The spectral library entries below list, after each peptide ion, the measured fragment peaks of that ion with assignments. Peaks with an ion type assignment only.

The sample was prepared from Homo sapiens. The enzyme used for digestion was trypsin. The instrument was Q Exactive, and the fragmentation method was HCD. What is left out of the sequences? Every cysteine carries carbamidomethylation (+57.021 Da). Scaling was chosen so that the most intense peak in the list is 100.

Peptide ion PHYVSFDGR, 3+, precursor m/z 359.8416
* 110.071 : 27 "immonium H"
* 112.087 : 5 "immonium R-NH3"
* 120.081 : 100 "immonium F"
* 136.075 : 12 "immonium Y"
* 158.092 : 13 "y1-NH3+"
* 175.119 : 21 "y1+"
* 215.112 : 6 "y2-NH3+"
* 232.140 : 48 "y2+"
* 235.117 : 64 "b2+"
* 273.135 : 3 "int. HY-CO"
* 301.129 : 5 "int. HY"
* 330.140 : 3 "y3-NH3+"
* 347.166 : 34 "y3+"
* 398.181 : 13 "b3+"
* 494.235 : 9 "y4+"
* 581.265 : 7 "y5+"
Assignment confidence: 99%

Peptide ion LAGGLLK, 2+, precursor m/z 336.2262
* 84.081 : 8 "immonium K-NH3"
* 86.097 : 100 "immonium L/I"
* 129.066 : 3 "int. AG"
* 129.102 : 14 "y1-H2O+"
* 130.086 : 7 "y1-NH3+"
* 143.117 : 3 "int. GL-CO"
* 147.113 : 16 "y1+"
* 171.113 : 3 "int. GL"
* 185.128 : 3 "b2+"
* 186.087 : 9 "int. AGG"
* 228.134 : 4 "int. GGL"
* 260.197 : 14 "y2+"
* 271.176 : 6 "a4+"
* 299.170 : 16 "b4+"
* 373.281 : 2 "y3+"
* 541.336 : 7 "y6-NH3+"
* 558.359 : 12 "y6+"
Assignment confidence: 95%